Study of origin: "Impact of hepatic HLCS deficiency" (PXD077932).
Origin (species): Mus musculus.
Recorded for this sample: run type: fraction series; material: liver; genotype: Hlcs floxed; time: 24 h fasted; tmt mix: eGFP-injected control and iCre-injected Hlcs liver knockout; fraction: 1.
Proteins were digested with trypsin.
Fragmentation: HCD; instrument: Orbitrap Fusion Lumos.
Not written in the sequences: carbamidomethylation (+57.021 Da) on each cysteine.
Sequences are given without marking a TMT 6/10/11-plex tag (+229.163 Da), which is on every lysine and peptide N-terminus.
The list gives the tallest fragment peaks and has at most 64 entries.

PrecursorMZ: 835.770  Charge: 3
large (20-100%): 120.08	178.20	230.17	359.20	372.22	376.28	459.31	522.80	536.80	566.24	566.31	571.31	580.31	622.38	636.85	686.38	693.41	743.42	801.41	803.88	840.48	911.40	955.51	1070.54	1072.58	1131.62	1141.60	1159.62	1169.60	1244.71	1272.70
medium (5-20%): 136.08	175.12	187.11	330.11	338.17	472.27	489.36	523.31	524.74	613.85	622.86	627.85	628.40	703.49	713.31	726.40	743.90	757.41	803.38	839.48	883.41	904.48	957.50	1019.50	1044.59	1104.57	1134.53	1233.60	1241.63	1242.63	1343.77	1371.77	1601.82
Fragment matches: y1 +K 376.28 | y2 +M[+15.9949] 523.31 | y3 +Y 686.38 | y4 +A 757.41 | y5 +F 904.48 | y6 +D 1019.50 | y7 +N[+0.9840] 1134.53 | y8 +V 1233.60 | b3 +RLE 628.40 | b4 +D 743.42 | b4^2 372.22 | b6^2 +LS 472.27 | b7 +E 1072.58 | b7^2 536.80 | b8 +S 1159.62 | b8^2 580.31 | b9 +I 1272.70 | b9^2 636.85 | b10 +V 1371.77 | b11^2 +N[+0.9840] 743.90 | b12 +D 1601.82 | b12^2 801.41 | y2-CH4SO 459.31 | y3-CH4SO 622.38 | y4-CH4SO 693.41 | y5-CH4SO 840.48 | y6-CH4SO 955.51 | y7-CH4SO 1070.54 | y8-CH4SO 1169.60 | b4-NH3 726.40 | b5-NH3 839.48 | b8-H2O 1141.60 | b8-H2O^2 571.31 | b9-H2O^2 627.85 | a7 1044.59 | a8 1131.62 | a9 1244.71 | a10 1343.77 | Imm-F 120.08 | Imm-Y 136.08 | intact tag 230.17
Top hit: RLEDLSESIVN[+0.9840]DFAYM[+15.9949]K
Match confidence: confident
PTMs: deamidation on N11 and oxidation on M16; Matched intensity: 73%; Cleavages seen: 13 of 16; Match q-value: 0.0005; From protein: Transmembrane emp24 domain-containing protein 10 (Tmed10, Q9D1D4)